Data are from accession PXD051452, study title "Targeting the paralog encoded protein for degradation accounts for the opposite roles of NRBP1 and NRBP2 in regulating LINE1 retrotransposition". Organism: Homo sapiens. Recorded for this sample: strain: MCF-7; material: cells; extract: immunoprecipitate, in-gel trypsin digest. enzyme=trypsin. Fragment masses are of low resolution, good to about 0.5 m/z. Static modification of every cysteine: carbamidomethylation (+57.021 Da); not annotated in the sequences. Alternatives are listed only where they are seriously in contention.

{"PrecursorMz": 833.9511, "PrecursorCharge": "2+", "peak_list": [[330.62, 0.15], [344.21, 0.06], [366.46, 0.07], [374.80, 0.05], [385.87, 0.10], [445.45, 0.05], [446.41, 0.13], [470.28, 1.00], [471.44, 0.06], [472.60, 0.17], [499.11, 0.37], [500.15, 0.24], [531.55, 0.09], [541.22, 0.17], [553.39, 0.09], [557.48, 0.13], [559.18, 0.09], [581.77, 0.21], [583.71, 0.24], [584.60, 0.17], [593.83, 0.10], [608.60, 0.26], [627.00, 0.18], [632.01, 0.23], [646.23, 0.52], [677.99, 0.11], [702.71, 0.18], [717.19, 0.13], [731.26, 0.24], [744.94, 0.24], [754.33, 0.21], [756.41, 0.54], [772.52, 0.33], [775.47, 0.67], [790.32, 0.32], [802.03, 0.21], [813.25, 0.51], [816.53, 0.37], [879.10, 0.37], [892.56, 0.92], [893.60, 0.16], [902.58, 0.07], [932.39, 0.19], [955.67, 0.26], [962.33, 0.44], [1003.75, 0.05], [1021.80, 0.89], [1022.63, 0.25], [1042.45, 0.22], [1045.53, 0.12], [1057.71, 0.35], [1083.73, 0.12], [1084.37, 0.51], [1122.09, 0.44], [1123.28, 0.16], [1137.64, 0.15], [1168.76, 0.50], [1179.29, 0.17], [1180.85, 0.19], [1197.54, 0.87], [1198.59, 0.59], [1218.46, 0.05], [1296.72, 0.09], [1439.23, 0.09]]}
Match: (+42.01)-LDDIFEPVLIPEPK
How sure: fairly confident, 85%
Modified residues: acetylation on the N-terminus
Calculated mass: 1665.8865 Da
Mass error: +0.7 ppm
Bond coverage: 6 of 13
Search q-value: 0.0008
Annotated peaks: 470.28 = y4 | 892.56 = y8 | 1021.80 = y9 | 1168.76 = y10 | 756.41 = y13^2 | 499.11 = b4 | 646.23 = b5 | 775.47 = b6 | 1084.37 = b9 | 1197.54 = b10 | 1003.75 = y9-18 | 471.44 = y4 isotope | 893.60 = y8 isotope | 1022.63 = y9 isotope | 1198.59 = b10 isotope